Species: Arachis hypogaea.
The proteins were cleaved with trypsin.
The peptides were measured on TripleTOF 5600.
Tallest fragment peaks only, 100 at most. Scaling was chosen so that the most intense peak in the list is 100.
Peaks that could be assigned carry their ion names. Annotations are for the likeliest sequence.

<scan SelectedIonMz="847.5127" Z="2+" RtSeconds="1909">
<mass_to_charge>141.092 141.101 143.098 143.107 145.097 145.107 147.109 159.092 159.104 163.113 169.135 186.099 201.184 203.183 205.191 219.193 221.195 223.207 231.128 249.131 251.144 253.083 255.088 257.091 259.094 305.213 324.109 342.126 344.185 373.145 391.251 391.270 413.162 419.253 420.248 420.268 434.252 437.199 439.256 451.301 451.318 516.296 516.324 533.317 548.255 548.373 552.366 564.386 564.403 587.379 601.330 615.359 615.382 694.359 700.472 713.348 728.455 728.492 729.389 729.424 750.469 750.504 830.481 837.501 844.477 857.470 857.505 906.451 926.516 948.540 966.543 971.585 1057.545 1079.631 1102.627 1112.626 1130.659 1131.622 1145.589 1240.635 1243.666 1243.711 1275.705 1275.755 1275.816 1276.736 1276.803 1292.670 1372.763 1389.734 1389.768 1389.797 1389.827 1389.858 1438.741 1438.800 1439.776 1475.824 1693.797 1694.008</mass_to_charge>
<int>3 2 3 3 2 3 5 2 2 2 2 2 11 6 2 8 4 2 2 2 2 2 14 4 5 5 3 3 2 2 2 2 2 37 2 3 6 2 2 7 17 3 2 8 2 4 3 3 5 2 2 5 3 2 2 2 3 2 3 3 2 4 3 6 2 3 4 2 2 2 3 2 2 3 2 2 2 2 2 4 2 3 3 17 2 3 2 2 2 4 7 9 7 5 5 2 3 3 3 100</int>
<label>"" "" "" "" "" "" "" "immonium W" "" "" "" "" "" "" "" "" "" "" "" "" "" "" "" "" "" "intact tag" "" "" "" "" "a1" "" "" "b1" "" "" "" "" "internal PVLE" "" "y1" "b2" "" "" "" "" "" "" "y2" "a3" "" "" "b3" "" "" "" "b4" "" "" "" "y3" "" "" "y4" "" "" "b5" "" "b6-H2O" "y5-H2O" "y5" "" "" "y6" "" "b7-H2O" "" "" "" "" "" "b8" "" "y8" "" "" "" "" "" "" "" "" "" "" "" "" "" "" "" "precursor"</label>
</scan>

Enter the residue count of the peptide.
It contains 9 residues.

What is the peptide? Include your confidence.
(itraq8)-NPVLESWIK(itraq8)
How sure: high, 99%
Competing matches: none close

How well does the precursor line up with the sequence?
Using the theoretical m/z of 847.5085, one obtains an error of +5.0 ppm.